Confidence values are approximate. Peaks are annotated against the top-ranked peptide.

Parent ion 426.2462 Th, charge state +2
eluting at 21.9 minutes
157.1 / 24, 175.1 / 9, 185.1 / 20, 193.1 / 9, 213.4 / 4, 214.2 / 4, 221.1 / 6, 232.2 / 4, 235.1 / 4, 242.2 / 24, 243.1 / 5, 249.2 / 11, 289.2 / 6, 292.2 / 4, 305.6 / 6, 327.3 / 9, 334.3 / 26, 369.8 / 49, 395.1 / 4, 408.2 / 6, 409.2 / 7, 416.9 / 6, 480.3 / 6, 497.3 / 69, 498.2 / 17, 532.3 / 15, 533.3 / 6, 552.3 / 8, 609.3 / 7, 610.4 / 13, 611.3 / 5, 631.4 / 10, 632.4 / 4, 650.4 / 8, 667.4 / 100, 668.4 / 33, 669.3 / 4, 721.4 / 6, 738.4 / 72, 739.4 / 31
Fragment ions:
mz,ion
175.1,y1 +R
289.2,y2 +N
497.3,y4 +AH
249.2,y4 2+
610.4,y5 +I
667.4,y6 +G
334.3,y6 2+
738.4,y7 +A
369.8,y7 2+
185.1,b2 +IA
242.2,b3 +G
480.3,y4-NH3
650.4,y6-NH3
721.4,y7-NH3
327.3,a4
157.1,y1-H2O or a2
498.2,y4 isotope
611.3,y5 isotope
668.4,y6 isotope
739.4,y7 isotope
Proposed sequence: IAGIAHNR - 0.99
Modifications: none
Calculated mass: 850.4773 Da
Matched intensity: 82%
Residues whose order the peaks leave open: A5-H6

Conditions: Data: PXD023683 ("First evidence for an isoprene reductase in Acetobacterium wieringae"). Cleaved with trypsin. Instrument = Orbitrap Fusion Lumos; fragmentation = HCD. Fragments were measured at unit resolution, so match them within 0.5 m/z.